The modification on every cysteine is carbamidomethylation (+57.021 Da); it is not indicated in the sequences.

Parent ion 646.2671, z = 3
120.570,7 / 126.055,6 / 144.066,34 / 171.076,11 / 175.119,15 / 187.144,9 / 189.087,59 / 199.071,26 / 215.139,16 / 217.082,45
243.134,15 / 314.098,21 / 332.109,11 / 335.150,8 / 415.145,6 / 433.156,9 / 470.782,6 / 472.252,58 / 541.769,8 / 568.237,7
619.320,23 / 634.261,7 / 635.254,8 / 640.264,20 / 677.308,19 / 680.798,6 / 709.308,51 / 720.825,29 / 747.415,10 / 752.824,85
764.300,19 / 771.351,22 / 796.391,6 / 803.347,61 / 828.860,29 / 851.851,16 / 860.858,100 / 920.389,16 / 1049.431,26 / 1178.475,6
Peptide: DTDTSGM(diox)DSTM(ox)KFPAER
P(correct): 90%
Modified residues: dioxidation on M7 and oxidation on M11
Chemical formula: C76H121N21O34S2
Calculated monoisotopic mass: 1935.7826 Da
Bonds covered: 10 of 16
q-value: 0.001
Taxon: Caenorhabditis elegans
Stretches of unproven order: D1-T2, M7-D8, S9-M11, P14-E16
Labelled peaks:
120.570,7 [?] / 126.055,6 [?] / 144.066,34 [?] / 171.076,11 [?] / 175.119,15 [y1] / 187.144,9 [?] / 189.087,59 [a2] / 199.071,26 [b2-H2O] / 215.139,16 [?] / 217.082,45 [b2]
243.134,15 [?] / 314.098,21 [b3-H2O] / 332.109,11 [b3] / 335.150,8 [?] / 415.145,6 [b4-H2O] / 433.156,9 [b4] / 470.782,6 [?] / 472.252,58 [y4] / 541.769,8 [y9 2+] / 568.237,7 [?]
619.320,23 [y5] / 634.261,7 [?] / 635.254,8 [?] / 640.264,20 [p-H2O 3+] / 677.308,19 [y12-CH4SO 2+] / 680.798,6 [y11 2+] / 709.308,51 [y12 2+] / 720.825,29 [y13-CH4SO 2+] / 747.415,10 [y6] / 752.824,85 [y13 2+]
764.300,19 [?] / 771.351,22 [y14-CH4SO 2+] / 796.391,6 [?] / 803.347,61 [y14 2+] / 828.860,29 [y15-CH4SO 2+] / 851.851,16 [y15-H2O 2+] / 860.858,100 [y15 2+] / 920.389,16 [?] / 1049.431,26 [?] / 1178.475,6 [?]

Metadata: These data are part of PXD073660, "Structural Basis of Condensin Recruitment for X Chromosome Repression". The origin of the sample is Caenorhabditis elegans. The sample: treatment: BS3 cross-linking; dose: 0.5 mM BS3; extract: in-gel trypsin digest of cross-linked bands. Proteolysis was carried out with trypsin. The data come from Orbitrap Ascend.